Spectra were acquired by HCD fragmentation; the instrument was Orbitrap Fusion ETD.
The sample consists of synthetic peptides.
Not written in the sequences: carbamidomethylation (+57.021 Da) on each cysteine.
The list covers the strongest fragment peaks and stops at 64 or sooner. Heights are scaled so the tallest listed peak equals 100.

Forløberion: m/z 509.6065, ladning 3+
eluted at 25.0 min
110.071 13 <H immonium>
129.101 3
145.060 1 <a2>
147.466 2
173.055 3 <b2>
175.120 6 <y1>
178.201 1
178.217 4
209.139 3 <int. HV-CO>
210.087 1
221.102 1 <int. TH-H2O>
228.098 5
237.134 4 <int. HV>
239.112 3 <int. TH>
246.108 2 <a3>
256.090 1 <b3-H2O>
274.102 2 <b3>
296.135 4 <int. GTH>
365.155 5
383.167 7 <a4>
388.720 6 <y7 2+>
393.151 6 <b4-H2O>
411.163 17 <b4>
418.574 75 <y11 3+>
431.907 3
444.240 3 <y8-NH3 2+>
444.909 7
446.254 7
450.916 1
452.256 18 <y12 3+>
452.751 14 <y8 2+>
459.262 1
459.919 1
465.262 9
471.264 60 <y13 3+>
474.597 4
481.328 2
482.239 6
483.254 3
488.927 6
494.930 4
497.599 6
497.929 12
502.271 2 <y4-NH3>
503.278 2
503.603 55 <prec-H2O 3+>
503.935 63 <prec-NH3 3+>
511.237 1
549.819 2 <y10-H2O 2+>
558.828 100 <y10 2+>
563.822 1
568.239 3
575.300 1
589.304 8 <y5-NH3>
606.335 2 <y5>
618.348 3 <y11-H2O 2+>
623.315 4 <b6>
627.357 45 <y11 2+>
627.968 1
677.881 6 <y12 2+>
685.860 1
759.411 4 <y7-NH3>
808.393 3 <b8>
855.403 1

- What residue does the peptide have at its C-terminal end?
  Arginine, symbol R.

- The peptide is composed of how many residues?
  Length: 14 residues.

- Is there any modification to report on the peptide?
  The answer is no.

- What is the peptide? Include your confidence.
  DGTHVLQGLSSRTR
Match confidence: 99%